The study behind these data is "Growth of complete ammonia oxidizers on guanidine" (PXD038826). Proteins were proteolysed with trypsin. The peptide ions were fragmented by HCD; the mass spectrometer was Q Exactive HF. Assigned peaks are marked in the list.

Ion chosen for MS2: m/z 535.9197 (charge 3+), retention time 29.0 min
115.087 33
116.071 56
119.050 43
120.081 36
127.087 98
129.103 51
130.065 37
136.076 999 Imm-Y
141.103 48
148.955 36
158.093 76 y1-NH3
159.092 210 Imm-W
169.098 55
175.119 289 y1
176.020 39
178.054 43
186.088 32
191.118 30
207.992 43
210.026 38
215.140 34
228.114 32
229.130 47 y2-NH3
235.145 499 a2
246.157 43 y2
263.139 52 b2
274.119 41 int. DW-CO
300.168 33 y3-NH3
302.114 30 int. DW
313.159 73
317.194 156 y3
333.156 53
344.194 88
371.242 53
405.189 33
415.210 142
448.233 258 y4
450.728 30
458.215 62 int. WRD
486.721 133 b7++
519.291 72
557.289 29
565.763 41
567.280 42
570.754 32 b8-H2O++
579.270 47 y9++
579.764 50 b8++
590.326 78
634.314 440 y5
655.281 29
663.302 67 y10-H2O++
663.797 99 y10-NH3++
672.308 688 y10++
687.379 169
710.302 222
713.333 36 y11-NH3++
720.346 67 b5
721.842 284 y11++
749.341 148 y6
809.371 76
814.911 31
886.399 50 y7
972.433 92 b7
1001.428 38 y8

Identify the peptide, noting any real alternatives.
YVWRDHDWMAAR
Confidence in the match: 0.99

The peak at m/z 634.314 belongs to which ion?
It is y5 at m/z 634.314: the last 5 residues (WMAAR), charge 1+.

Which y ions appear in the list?
y1, y2, y3, y4, y5, y6, y7, y8, y9, y10 and y11.

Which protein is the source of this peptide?
1,4-alpha-glucan branching enzyme GlgB (glgB, A0A0S4KTH6), residues 234 to 245.